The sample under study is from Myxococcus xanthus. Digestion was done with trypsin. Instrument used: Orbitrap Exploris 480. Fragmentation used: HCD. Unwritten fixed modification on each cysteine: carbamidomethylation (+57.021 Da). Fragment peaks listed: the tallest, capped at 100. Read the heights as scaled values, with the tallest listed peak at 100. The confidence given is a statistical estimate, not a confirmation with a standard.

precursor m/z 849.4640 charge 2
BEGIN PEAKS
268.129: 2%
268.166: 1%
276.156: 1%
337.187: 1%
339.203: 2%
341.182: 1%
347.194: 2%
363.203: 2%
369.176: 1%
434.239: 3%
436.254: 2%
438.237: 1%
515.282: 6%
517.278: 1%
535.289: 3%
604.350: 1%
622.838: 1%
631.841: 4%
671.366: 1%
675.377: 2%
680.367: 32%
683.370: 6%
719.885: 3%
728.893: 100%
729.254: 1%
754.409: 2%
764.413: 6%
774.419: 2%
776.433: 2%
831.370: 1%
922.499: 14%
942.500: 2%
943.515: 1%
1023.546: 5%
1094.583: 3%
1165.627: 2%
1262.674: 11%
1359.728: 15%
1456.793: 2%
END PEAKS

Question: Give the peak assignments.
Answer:
y2: 276.156
y3: 347.194
y5: 515.282
y7: 683.370
y8: 754.409
y10: 922.499
y11: 1023.546
y12: 1094.583
y13: 1165.627
y14: 1262.674
y14^2: 631.841
y15: 1359.728
y15^2: 680.367
y16: 1456.793
y16^2: 728.893
y17^2: 764.413
b4: 339.203
b5: 436.254
b7: 604.350
b8: 675.377
b9: 776.433
y14-H2O^2: 622.838
y15-H2O^2: 671.366
y16-H2O^2: 719.885
internal AAPP: 337.187
internal PAAT: 341.182
internal APPP: 363.203
internal PAAE: 369.176
internal PPPAA: 434.239
internal PPAAT: 438.237
internal PPPAAT: 535.289

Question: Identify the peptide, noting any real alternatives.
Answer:
#1 VAAPPPAATPAAPAPAAEK | 0.99